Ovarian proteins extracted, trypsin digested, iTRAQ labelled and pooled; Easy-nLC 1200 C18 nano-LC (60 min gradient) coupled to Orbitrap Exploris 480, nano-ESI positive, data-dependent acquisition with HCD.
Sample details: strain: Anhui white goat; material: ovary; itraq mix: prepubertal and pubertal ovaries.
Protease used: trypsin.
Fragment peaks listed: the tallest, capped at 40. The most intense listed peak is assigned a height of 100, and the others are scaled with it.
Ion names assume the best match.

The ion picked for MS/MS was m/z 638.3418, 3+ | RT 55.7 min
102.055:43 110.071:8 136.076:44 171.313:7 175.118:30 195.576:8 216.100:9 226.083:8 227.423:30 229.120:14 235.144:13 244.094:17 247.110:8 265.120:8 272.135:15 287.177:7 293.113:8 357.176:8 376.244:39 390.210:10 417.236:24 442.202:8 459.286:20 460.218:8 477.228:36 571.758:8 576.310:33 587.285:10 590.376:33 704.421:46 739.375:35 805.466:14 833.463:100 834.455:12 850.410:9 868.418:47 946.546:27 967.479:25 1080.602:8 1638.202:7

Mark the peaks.
175.118	y1
390.210	y3
576.310	y5
739.375	y6
868.418	y7
967.479	y8
376.244	b1
590.376	b3
704.421	b4
833.463	b5
946.546	b6
272.135	y2-NH3
460.218	y4-NH3
850.410	y7-H2O
459.286	b2-H2O
805.466	a5
293.113	internal-EY
357.176	internal-LNE
102.055	imm(E)
136.076	imm(Y)

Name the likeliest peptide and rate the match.
(+304.21)-ATLNELVEYVSTNR (prob. 0.99)

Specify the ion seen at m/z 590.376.
The identity of the m/z 590.376 peak is b3: the first 3 residues (ATL), charge 1+.

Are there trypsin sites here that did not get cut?
It has none.

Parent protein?
Serine/threonine-protein phosphatase 2A 56 kDa regulatory subunit (PPP2R5A, A0A452F294), residues 105 to 118 (shared; other genes: 1).